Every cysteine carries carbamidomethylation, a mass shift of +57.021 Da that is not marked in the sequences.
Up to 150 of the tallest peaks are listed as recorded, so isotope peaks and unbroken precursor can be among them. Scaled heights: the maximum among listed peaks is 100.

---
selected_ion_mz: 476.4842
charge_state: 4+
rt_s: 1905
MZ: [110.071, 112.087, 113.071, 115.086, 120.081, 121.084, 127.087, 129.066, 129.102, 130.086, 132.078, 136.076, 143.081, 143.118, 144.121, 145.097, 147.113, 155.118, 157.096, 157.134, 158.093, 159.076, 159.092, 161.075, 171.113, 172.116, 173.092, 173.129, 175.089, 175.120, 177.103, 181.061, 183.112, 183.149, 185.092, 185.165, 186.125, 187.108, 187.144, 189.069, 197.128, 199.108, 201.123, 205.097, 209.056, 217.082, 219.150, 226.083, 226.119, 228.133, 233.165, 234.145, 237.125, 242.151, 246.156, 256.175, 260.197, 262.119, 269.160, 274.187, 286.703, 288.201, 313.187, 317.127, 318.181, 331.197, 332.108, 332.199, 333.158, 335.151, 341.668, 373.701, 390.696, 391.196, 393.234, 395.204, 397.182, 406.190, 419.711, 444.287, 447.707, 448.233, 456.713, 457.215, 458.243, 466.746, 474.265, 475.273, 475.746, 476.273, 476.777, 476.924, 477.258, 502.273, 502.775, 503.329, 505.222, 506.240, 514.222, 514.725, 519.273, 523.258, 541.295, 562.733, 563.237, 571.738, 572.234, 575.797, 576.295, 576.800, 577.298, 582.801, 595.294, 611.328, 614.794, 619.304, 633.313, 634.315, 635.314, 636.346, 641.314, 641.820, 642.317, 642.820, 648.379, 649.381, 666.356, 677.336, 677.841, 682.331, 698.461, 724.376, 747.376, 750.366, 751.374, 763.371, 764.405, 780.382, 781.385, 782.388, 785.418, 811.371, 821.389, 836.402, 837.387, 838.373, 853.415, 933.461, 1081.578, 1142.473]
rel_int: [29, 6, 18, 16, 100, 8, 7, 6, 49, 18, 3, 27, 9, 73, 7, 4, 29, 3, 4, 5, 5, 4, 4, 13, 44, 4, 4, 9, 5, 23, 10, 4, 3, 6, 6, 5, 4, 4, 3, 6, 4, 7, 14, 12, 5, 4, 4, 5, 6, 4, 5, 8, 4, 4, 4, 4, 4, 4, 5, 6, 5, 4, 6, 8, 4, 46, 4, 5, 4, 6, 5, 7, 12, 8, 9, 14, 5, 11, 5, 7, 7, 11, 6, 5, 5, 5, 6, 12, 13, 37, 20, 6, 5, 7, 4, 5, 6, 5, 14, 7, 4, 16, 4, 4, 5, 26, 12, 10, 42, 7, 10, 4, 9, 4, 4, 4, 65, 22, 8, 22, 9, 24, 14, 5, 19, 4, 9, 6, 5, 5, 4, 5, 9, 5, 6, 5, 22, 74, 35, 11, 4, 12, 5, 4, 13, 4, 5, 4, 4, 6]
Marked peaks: 147.113 y1 +K, 234.145 y2 +S, 331.197 y3 +P, 444.287 y4 +I, 648.379 y6 +GF, 256.175 b2 +RV, 393.234 b3 +H, 595.294 b5 +SD, 682.331 b6 +S, 341.668 b6²⁺, 811.371 b7 +E, 406.190 b7²⁺, 456.713 b8²⁺ +T, 514.222 b9²⁺ +D, 1142.473 b10 +D, 571.738 b10²⁺, 129.102 y1-H2O, 130.086 y1-NH3, 313.187 y3-H2O, 157.096 y3-H2O²⁺, 120.081 b2-NH3²⁺, 333.158 b6-NH3²⁺, 397.182 b7-H2O²⁺, 447.707 b8-H2O²⁺, 505.222 b9-H2O²⁺, 562.733 b10-H2O²⁺, 318.181 int IGF, 332.108 int DSE, 110.071 Imm-H, 112.087 Imm-R-NH3, 332.199 y3 13C, 457.215 b8²⁺ 13C, 514.725 b9²⁺ 13C, 563.237 b10-H2O²⁺ 13C, 649.381 y6 13C
Leading candidate: RVHSDSETDDIGFIPSK
Certainty: very strong, 99%
Other candidates: none in contention
Bond coverage: 13 of 16
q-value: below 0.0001
Measured neutral mass: 1901.908 Da
Residues the ladder does not order: R1-V2, S4-D5, G12-F13

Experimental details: Species listed for the study: Homo sapiens and Mus musculus. Proteolysis: trypsin. Fragmentation method: HCD.